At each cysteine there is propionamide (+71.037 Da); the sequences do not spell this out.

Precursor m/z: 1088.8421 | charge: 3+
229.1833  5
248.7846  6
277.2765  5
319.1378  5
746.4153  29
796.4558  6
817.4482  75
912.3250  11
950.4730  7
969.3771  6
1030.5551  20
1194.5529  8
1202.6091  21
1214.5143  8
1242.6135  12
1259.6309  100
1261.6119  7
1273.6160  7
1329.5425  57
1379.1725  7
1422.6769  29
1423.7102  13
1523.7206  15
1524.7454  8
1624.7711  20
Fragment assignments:
m/z 319.1378: b3
m/z 746.4153: y7
m/z 817.4482: y8
m/z 969.3771: b9-NH3
m/z 1030.5551: y10
m/z 1202.6091: y12
m/z 1214.5143: b11
m/z 1242.6135: y13-NH3
m/z 1259.6309: y13
m/z 1261.6119: y24-H2O 2+
m/z 1329.5425: b12
m/z 1422.6769: y14
m/z 1523.7206: y15
m/z 1624.7711: y16
Candidate sequences:
#1 FGNVGSYNM(+15.99)DLDPTLTTYGGDNVASNSGILR (0.90)
Chemical formula: C139H214N38O51S; Mass error: +0.1 ppm; Intensity explained: 83%; Backbone bonds with an ion: 11 of 30; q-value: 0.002; Neutral mass: 3263.504 Da; Order taken from the database: F1-N3, V4-L11, P13-L15, G20-D21, N22-V23, S25-R31

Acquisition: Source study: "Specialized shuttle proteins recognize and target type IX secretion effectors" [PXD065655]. Source species: Flavobacterium johnsoniae. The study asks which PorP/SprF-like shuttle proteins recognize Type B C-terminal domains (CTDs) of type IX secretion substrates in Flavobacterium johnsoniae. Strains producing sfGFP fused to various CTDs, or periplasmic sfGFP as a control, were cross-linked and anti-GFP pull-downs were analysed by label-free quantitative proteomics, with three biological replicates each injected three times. Sample conditions: strain: CJ1827 (streptomycin-resistant derivative of ATCC 17061); material: cell lysate; medium: Casitone Yeast Extract (CYE); extract: anti-GFP co-immunoprecipitation after DSSO cross-linking. Peptides were produced with trypsin as the protease. Instrument | Q Exactive Plus. The software merged each recognised isotope cluster into one peak at charge 1.